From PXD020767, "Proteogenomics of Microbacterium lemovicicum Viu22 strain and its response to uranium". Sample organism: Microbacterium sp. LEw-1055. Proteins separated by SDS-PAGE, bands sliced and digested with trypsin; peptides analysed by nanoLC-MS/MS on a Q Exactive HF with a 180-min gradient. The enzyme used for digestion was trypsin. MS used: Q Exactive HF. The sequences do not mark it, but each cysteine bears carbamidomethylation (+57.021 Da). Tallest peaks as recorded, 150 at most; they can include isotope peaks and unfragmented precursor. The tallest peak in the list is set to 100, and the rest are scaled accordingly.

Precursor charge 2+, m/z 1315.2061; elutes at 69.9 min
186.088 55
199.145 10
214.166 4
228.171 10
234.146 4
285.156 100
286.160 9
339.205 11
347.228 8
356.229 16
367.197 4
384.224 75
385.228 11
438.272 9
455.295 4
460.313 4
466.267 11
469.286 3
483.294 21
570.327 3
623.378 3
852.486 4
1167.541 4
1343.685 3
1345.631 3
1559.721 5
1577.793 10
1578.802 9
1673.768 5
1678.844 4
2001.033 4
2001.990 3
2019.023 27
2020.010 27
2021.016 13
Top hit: GQVVVKPGSVTPHTNFEGTAYILSK (0.99)
Chemical formula: C119H189N31O36; Mass error: +2.5 ppm; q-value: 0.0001; Protein: Elongation factor Tu (tuf, A0A147F023); Position in protein: 293-317; Observed mass: 2628.398 Da
Peaks accounted for: b2 at 186.09, int(VV) at 199.15, int(VK) at 228.17, y2 at 234.15, b3 at 285.16, b3 13C at 286.16, y3 at 347.23, a4 at 356.23, b4-17 at 367.20, b4 at 384.22, b4 13C at 385.23, a5 at 455.30, y4 at 460.31, b5-17 at 466.27, b5 at 483.29, y5 at 623.38, b9 at 852.49, y12 at 1343.69, y14 at 1577.79, y14 13C at 1578.80, y15 at 1678.84, y19-17 at 2001.99, y19 at 2019.02, y19 13C at 2020.01, y19 13C2 at 2021.02